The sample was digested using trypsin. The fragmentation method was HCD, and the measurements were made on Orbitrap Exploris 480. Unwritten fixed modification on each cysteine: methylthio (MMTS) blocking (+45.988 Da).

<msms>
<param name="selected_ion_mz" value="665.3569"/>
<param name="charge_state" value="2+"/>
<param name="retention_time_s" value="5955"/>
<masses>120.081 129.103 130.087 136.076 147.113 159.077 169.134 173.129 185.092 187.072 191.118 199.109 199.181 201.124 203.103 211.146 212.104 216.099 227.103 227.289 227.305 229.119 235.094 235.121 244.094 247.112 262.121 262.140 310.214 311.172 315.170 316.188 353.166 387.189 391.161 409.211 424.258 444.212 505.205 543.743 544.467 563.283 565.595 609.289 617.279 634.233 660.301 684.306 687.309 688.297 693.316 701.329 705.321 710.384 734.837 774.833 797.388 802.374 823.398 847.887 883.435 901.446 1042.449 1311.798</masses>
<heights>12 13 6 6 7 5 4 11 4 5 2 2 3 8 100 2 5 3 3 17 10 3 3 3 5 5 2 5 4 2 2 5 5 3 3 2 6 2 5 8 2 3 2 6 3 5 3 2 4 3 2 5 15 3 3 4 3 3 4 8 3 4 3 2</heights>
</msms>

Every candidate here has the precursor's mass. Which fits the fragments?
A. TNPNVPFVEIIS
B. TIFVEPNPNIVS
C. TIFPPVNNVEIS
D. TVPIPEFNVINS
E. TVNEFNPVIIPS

E, i.e. TVNEFNPVIIPS. Matched ions (b and y): 1 for A, 0 for B, 0 for C, 1 for D and 8 for E.

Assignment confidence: 0.99
Explained peaks:
203.103 y2
316.188 y3
201.124 b2
315.170 b3
444.212 b4
705.321 b6
802.374 b7
901.446 b8
185.092 y2-18
687.309 b6-18
688.297 b6-17
883.435 b8-18
173.129 a2
211.146 int IP
212.104 int NP
216.099 int NE-28
244.094 int NE
262.121 int FN
310.214 int PVI
311.172 int NPV
391.161 int NEF
424.258 int NPVI
505.205 int NEFN
120.081 imm(F)